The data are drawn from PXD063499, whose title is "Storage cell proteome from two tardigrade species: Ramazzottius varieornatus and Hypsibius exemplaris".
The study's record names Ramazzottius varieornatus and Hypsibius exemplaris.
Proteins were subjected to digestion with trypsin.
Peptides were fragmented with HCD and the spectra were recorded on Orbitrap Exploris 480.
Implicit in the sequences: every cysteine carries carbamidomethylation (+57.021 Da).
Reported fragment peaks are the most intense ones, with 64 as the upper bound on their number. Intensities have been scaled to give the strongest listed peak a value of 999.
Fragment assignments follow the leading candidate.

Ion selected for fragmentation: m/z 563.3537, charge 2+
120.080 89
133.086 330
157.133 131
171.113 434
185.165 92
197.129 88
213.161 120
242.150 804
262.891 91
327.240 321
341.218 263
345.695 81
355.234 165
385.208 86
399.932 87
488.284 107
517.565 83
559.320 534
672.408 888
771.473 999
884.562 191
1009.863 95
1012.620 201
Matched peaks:
m/z 488.284: y4
m/z 559.320: y5 +A
m/z 672.408: y6 +I
m/z 771.473: y7 +V
m/z 884.562: y8 +I
m/z 1012.620: y10 +GA
m/z 171.113: b2 +LG
m/z 242.150: b3 +A
m/z 355.234: b4 +I
m/z 327.240: a4
m/z 185.165: int(IV-CO)
m/z 213.161: int(IV)
m/z 341.218: int(GAIV)
m/z 385.208: int(IAEA)
Ranking:
#1 LGAIVIAEALR | 0.99
Modifications: none
Calculated mass: 1124.6917 Da
Precursor error: +1.0 ppm
Cleavages seen: 7 of 10
From protein: Acetyl-CoA acetyltransferase, cytosolic (BV898_03824, A0A1W0X4B0)
Taxon: Hypsibius exemplaris
Residues the ladder does not order: E8-R11